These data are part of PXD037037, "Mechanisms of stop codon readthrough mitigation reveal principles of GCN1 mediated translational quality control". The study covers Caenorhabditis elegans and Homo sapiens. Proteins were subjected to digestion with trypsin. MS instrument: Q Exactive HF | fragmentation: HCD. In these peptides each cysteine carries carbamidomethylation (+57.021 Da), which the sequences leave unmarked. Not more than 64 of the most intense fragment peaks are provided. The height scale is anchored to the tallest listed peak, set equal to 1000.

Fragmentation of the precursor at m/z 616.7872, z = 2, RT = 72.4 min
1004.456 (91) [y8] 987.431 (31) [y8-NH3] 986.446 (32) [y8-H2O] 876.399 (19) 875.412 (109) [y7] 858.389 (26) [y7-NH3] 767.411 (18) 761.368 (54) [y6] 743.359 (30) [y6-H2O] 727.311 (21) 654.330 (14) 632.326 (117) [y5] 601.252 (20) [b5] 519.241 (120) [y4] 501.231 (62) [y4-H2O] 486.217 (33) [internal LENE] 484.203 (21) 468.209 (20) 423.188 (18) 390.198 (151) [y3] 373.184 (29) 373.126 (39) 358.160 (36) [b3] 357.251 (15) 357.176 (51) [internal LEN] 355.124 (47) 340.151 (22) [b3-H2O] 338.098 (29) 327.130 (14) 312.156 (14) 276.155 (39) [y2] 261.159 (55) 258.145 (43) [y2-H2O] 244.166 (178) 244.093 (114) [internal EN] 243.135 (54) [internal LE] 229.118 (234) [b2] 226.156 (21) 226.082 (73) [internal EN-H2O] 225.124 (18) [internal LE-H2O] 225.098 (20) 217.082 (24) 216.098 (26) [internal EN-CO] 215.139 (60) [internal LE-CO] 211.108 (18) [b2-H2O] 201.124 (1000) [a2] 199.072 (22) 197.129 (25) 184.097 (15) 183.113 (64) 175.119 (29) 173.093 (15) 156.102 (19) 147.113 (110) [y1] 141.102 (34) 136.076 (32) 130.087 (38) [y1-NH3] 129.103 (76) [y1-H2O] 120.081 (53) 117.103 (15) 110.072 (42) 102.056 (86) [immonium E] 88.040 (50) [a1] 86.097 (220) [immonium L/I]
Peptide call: DLENELENEK
Match probability: 0.99
Also possible: n/a
Modified residues: none
Monoisotopic mass: 1231.5568 Da
Matched intensity: 77%
Cleavages seen: 8 of 9
Protein: Myosin-11 (nmy-1, Q20641)
Protein positions: 1597-1606